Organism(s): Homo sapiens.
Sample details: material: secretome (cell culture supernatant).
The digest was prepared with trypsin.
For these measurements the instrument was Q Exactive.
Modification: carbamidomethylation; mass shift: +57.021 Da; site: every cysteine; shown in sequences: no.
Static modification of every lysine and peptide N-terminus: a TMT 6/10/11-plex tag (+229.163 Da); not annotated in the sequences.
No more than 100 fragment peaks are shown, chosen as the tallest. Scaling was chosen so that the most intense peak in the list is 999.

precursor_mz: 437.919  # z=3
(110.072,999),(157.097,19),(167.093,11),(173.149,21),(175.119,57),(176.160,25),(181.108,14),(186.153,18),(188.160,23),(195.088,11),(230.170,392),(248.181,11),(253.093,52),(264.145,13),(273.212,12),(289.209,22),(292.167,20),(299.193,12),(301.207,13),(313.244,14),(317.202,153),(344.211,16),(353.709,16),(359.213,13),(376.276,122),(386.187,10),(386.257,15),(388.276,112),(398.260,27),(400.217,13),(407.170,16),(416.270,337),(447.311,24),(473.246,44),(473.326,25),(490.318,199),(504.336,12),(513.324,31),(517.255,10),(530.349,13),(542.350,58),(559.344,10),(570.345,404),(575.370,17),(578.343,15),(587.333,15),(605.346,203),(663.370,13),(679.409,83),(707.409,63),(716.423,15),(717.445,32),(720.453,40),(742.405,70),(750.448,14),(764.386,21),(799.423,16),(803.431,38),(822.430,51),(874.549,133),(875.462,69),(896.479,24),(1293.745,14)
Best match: SVPGHDNK
Match probability: 0.99
Formula: C51[13C]8H96N14[15N]2O17; Intensity explained: 79%; Backbone bonds with an ion: 7 of 7; Residues whose order the peaks leave open: none
Ions assigned:
- 110.072: Imm-H
- 570.345: b4
- 230.170: cleaved tag
- 416.270: b2
- 605.346: y3
- 490.318: y2
- 317.202: b1
- 376.276: y1
- 388.276: a2
- 679.409: a5
- 742.405: y4
- 707.409: b5
- 542.350: a4
- 253.093: HD internal
- 822.430: b6
- 513.324: b3
- 398.260: b2-H2O
- 896.479: y6
- 289.209: a1
- 407.170: PGHD internal
- 799.423: y5
- 587.333: y3-H2O
- 400.217: y5²⁺
- 195.088: GH internal
- 167.093: GH-CO internal